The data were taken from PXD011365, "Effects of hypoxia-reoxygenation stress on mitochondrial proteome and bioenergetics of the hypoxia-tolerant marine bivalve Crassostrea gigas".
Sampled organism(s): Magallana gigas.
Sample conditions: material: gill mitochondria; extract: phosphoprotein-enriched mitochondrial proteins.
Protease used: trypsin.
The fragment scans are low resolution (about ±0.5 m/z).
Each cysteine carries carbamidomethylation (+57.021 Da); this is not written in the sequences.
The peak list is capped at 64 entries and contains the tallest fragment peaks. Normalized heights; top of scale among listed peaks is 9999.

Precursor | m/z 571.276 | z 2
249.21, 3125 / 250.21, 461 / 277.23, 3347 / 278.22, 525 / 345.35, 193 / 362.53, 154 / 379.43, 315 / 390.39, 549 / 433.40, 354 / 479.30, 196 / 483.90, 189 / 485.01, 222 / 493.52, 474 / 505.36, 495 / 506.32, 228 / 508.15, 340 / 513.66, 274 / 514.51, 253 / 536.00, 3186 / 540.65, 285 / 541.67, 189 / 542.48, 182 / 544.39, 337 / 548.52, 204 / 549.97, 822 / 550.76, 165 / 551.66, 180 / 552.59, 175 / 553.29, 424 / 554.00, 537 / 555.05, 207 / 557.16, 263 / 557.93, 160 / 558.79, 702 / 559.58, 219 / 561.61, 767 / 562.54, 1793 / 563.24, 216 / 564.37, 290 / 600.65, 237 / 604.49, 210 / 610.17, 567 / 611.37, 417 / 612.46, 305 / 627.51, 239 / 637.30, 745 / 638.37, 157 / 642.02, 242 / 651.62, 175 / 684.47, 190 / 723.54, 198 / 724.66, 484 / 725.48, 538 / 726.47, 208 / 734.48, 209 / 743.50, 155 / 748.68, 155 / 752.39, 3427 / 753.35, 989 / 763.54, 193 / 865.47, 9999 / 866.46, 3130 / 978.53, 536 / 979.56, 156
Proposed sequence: YLIDEETMK [99%]
Mods: none
Chemical formula: C50H80N10O18S
Explained intensity: 62%
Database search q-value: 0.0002
Labelled peaks: 249.21 [a2]; 277.23 [b2]; 278.22 [y2]; 390.39 [b3]; 505.36 [b4]; 506.32 [b4 iso1]; 562.54 [prec-H2O++]; 637.30 [y5]; 638.37 [y5 iso1]; 752.39 [y6]; 753.35 [y6 iso1]; 865.47 [y7]; 866.46 [y7 iso1]; 978.53 [y8]; 979.56 [y8 iso1]